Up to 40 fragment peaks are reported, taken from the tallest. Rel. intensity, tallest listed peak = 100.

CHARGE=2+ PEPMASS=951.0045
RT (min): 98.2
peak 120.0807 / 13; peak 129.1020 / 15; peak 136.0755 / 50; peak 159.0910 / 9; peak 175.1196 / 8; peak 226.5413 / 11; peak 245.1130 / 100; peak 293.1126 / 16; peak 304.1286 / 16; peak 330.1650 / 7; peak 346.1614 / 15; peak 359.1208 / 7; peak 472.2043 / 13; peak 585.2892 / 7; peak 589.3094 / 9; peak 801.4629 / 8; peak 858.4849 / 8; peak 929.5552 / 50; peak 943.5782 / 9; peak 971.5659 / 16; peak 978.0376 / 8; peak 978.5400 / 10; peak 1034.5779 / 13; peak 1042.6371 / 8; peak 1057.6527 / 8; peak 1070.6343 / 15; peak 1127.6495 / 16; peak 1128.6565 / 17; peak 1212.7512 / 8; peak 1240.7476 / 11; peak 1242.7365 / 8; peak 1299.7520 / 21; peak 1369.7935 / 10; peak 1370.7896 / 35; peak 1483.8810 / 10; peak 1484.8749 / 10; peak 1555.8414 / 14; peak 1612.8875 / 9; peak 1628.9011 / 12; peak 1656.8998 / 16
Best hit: LRFGDVIGIVGIEGETPE (99%)
Molecular formula: C85H137N21O28 | Theoretical neutral mass: 1899.9942 Da | Precursor error: +0.1 ppm | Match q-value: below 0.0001 | Protein match: Peptidase family protein (Ferpe_1936, H9UEP2) | Protein's organism: Fervidobacterium pennivorans | Specificity: one end was not made by the enzyme | Stretches of unproven order: L1-D5, V6-I7, G14-E15, P17-E18
Peaks accounted for: [(245.1130, "y2 +PE"), (346.1614, "y3 +T"), (589.3094, "b5"), (801.4629, "b7 +VI"), (858.4849, "b8 +G"), (971.5659, "b9 +I"), (1070.6343, "b10 +V"), (1127.6495, "b11 +G"), (1240.7476, "b12 +I"), (1369.7935, "b13 +E"), (1555.8414, "b15 +GE"), (1656.8998, "b16 +T"), (943.5782, "a9"), (1042.6371, "a10"), (1212.7512, "a12"), (1628.9011, "a16"), (120.0807, "imm F"), (1128.6565, "b11 iso1")]

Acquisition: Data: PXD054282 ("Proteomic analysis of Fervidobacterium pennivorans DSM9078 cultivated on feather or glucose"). The specimen is from Fervidobacterium pennivorans DSM 9078. The study asks which enzymes the thermophilic anaerobe Fervidobacterium pennivorans DSM 9078 uses to degrade chicken feather keratin. Cells were grown with feather or glucose as the sole carbon source, and both the cellular proteome and the exoproteome were analysed by label-free shotgun proteomics. The sample: strain: DSM 9078; genome: CP003260. Proteolysis: trypsin. Tandem mass spectra were obtained on Orbitrap Exploris 480.